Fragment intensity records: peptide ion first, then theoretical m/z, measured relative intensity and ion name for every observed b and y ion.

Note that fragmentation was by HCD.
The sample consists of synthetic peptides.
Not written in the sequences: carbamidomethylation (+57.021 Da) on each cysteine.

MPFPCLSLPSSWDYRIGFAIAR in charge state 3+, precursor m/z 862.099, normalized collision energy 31
BEGIN PEAKS
(175.119,122) (y1)
(229.101,200) (b2)
(246.156,22) (y2)
(376.169,667) (b3)
(473.222,22) (b4)
(533.811,544) (y9 2+)
(591.325,22) (y10 2+)
(633.252,11) (b5)
(634.367,33) (y6)
(727.881,22) (y12 2+)
(746.336,22) (b6)
(747.451,33) (y7)
(771.397,22) (y13 2+)
(819.923,689) (y14 2+)
(876.465,156) (y15 2+)
(919.981,467) (y16 2+)
(946.453,22) (b8)
(976.523,289) (y17 2+)
(1056.538,222) (y18 2+)
(1066.616,111) (y9)
(1105.065,1000) (y19 2+)
(1178.599,189) (y20 2+)
(1227.125,33) (y21 2+)
END PEAKS

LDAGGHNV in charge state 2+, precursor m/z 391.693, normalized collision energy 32
BEGIN PEAKS
(118.086,180) (y1)
(229.118,1000) (b2)
(232.129,130) (y2)
(369.188,500) (y3)
(426.210,180) (y4)
(483.231,460) (y5)
(554.268,720) (y6)
(669.295,780) (y7)
END PEAKS

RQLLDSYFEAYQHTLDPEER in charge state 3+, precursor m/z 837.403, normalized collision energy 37
BEGIN PEAKS
(175.119,110) (y1)
(304.162,210) (y2)
(398.251,10) (b3)
(498.741,30) (y8 2+)
(511.335,30) (b4)
(512.267,30) (b8 2+)
(530.257,1000) (y4)
(576.788,30) (b9 2+)
(626.362,180) (b5)
(645.284,40) (y5)
(713.394,90) (b6)
(758.368,70) (y6)
(817.876,10) (y13 2+)
(826.397,10) (b13 2+)
(859.416,180) (y7)
(876.457,200) (b7)
(990.976,30) (b16 2+)
(996.474,140) (y8)
(1023.526,80) (b8)
(1152.568,140) (b9)
(1223.605,130) (b10)
(1287.596,20) (y10)
(1386.669,60) (b11)
(1514.727,70) (b12)
END PEAKS

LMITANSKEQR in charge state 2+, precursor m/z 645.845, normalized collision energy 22
BEGIN PEAKS
(245.132,444) (b2)
(303.178,333) (y2)
(358.216,111) (b3)
(467.241,333) (y8 2+)
(523.783,1000) (y9 2+)
(589.303,111) (y10 2+)
(761.390,222) (y6)
(832.427,333) (y7)
(933.475,556) (y8)
(988.513,333) (b9)
(1046.559,444) (y9)
END PEAKS

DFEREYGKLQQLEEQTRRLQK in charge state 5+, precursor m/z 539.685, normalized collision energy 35
BEGIN PEAKS
(147.113,151) (y1)
(263.103,151) (b2)
(434.249,19) (y10 3+)
(465.286,132) (y7 2+)
(503.256,76) (b12 3+)
(519.622,19) (y12 3+)
(529.807,377) (y8 2+)
(548.246,38) (b4)
(557.316,57) (y13 3+)
(569.780,19) (b9 2+)
(594.328,1000) (y9 2+)
(619.022,245) (y15 3+)
(633.809,57) (b10 2+)
(650.870,623) (y10 2+)
(673.376,76) (y16 3+)
(677.289,76) (b5)
(714.900,415) (y11 2+)
(716.390,57) (y17 3+)
(778.929,283) (y12 2+)
(835.471,170) (y13 2+)
END PEAKS

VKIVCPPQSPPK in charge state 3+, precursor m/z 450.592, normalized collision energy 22
BEGIN PEAKS
(147.113,60) (y1)
(214.629,30) (y4 2+)
(228.171,90) (b2)
(244.166,70) (y2)
(300.681,240) (b5 2+)
(327.184,40) (y6 2+)
(341.218,190) (y3)
(341.255,40) (b3)
(349.207,140) (b6 2+)
(375.711,1000) (y7 2+)
(397.733,30) (b7 2+)
(428.250,370) (y4)
(440.323,140) (b4)
(455.726,280) (y8 2+)
(461.763,110) (b8 2+)
(505.279,50) (b9 2+)
(553.805,20) (b10 2+)
(556.309,160) (y5)
(561.802,50) (y10 2+)
(600.354,470) (b5)
(625.850,130) (y11 2+)
(653.362,540) (y6)
(697.407,80) (b6)
(750.414,450) (y7)
(794.459,10) (b7)
(910.445,30) (y8)
(922.518,10) (b8)
(1009.514,10) (y9)
END PEAKS

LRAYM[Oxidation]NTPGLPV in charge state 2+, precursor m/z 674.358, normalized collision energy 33
BEGIN PEAKS
(215.139,1000) (y2)
(328.223,10) (y3)
(433.713,40) (b7 2+)
(482.297,30) (y5)
(510.750,10) (b9 2+)
(651.328,10) (b5)
(765.371,20) (b6)
(866.419,90) (b7)
(1020.493,150) (b9)
(1133.577,320) (b10)
END PEAKS

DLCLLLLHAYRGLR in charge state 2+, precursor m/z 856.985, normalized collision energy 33
BEGIN PEAKS
(175.119,390) (y1)
(229.118,60) (b2)
(345.224,160) (y3)
(389.149,420) (b3)
(436.746,40) (y7 2+)
(493.288,40) (y8 2+)
(502.233,290) (b4)
(549.830,50) (y9 2+)
(606.372,70) (y10 2+)
(615.317,210) (b5)
(728.401,120) (b6)
(735.426,100) (y6)
(742.930,120) (y12 2+)
(799.472,1000) (y13 2+)
(872.485,140) (y7)
(978.544,40) (b8)
(985.569,110) (y8)
(1049.581,30) (b9)
(1098.653,90) (y9)
(1211.737,70) (y10)
(1538.851,70) (b13)
END PEAKS

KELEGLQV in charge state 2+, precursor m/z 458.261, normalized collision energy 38
BEGIN PEAKS
(118.086,920) (y1)
(246.145,110) (y2)
(258.145,350) (b2)
(371.229,380) (b3)
(500.271,140) (b4)
(557.293,1000) (b5)
(670.377,490) (b6)
(798.436,60) (b7)
END PEAKS

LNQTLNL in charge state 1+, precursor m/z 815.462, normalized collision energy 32
BEGIN PEAKS
(228.134,744) (b2)
(246.145,397) (y2)
(356.193,808) (b3)
(359.229,90) (y3)
(457.241,1000) (b4)
(570.325,500) (b5)
(684.367,128) (b6)
END PEAKS

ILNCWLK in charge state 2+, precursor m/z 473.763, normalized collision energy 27
BEGIN PEAKS
(147.113,50) (y1)
(227.175,180) (b2)
(260.197,30) (y2)
(341.218,20) (b3)
(417.221,40) (y6 2+)
(446.276,50) (y3)
(606.307,90) (y4)
(687.328,20) (b5)
(720.350,1000) (y5)
(833.434,530) (y6)
END PEAKS